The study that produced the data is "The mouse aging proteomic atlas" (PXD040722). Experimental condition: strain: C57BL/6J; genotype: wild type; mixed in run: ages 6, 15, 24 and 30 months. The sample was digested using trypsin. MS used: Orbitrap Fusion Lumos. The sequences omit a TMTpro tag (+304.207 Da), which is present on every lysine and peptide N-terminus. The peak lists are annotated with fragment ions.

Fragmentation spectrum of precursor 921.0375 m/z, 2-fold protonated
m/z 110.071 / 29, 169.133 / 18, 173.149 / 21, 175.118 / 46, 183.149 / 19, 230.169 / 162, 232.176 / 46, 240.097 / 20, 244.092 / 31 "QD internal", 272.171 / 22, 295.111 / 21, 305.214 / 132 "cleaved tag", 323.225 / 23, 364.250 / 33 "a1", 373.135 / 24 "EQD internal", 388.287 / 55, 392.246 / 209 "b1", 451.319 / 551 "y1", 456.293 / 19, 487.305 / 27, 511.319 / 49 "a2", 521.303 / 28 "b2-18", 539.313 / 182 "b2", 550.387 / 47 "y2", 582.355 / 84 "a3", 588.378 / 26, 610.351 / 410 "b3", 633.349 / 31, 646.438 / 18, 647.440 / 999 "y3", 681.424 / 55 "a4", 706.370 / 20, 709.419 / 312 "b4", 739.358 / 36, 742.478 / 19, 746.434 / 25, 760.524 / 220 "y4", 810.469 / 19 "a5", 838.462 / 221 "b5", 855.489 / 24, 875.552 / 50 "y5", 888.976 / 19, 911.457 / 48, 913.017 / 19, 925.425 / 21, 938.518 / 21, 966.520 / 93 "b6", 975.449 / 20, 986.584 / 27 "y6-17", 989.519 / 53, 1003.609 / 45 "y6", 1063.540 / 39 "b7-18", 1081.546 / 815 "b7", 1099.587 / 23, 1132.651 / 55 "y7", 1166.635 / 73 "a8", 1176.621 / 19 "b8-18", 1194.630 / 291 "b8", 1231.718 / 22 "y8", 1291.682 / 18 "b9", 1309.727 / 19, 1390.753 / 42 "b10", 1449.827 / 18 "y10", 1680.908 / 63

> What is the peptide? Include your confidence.
1. SFAVEQDIPVK - 0.99

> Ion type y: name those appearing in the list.
y1, y2, y3, y4, y5, y6, y7, y8 and y10.